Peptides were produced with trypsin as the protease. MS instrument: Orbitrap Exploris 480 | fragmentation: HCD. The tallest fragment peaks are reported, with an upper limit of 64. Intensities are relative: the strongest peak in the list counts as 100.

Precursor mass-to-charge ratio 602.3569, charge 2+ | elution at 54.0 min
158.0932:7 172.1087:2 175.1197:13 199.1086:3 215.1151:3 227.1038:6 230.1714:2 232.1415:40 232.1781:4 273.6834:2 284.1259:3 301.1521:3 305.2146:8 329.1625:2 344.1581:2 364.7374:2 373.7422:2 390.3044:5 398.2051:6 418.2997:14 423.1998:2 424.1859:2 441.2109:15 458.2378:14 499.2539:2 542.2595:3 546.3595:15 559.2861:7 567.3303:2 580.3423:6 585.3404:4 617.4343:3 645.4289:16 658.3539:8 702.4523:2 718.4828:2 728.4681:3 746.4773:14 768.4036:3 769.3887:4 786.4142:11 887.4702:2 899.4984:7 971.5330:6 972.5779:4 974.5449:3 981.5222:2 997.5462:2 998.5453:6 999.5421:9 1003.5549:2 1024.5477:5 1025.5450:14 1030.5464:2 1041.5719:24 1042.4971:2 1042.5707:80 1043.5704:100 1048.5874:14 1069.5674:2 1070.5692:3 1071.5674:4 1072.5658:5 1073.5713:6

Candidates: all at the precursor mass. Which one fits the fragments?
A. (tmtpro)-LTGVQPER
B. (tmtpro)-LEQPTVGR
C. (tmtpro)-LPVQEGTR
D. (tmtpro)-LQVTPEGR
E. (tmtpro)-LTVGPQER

(tmtpro)-LQVTPEGR, candidate D.

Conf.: 99%
Peak assignments: y1-NH3 (158.0932), y1 (175.1197), y2-NH3 (215.1151), y2 (232.1415), internal PEG (284.1259), whole tag (305.2146), y3-NH3 (344.1581), a1 (390.3044), b1 (418.2997), y4-NH3 (441.2109), y4 (458.2378), y5-NH3 (542.2595), b2 (546.3595), y5 (559.2861), a3 (617.4343), b3 (645.4289), y6 (658.3539), a4 (718.4828), b4-H2O (728.4681), b4 (746.4773), y7-H2O (768.4036), y7-NH3 (769.3887), y7 (786.4142), b6 (972.5779)